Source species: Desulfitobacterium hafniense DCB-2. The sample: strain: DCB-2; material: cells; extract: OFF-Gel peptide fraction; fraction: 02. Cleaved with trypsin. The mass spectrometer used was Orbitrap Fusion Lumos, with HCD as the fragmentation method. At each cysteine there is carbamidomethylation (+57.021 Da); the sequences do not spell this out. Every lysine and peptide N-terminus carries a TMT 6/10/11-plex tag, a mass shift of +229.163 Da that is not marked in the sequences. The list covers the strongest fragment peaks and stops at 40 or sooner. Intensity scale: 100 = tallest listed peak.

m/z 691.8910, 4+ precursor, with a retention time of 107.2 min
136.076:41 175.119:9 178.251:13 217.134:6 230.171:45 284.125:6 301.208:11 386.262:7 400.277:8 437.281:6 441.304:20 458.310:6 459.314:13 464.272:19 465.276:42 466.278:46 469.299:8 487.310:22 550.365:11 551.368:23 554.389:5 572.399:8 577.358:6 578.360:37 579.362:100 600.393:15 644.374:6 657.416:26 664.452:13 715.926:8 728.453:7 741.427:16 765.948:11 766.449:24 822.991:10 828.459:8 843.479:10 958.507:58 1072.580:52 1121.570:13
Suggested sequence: GLSLGADDYITKPFSPGELVAR (99%)
Modified residues: only the fixed ones
Elemental formula: C120[13C]8H204N28[15N]2O37
Monoisotopic mass: 2763.5213 Da
Error: +4.9 ppm
Matched intensity: 49%
Bond coverage: 15 of 21
From protein: Stage 0 sporulation protein A homolog (Dhaf_2918, B8FYL8)
Location: 90-111
Fragment annotation:
b8 958.507
y10 1072.580
cleaved tag 230.171
immonium Y 136.076
b5 657.416
b3 487.310
y7 741.427
b4 600.393
b9 1121.570
a3 459.314
y12++ 765.948
b7 843.479
y1 175.119
a4 572.399
b3-H2O 469.299
b2 400.277
y8 828.459
b6 728.453
y4 458.310
PGE internal 284.125
y6 644.374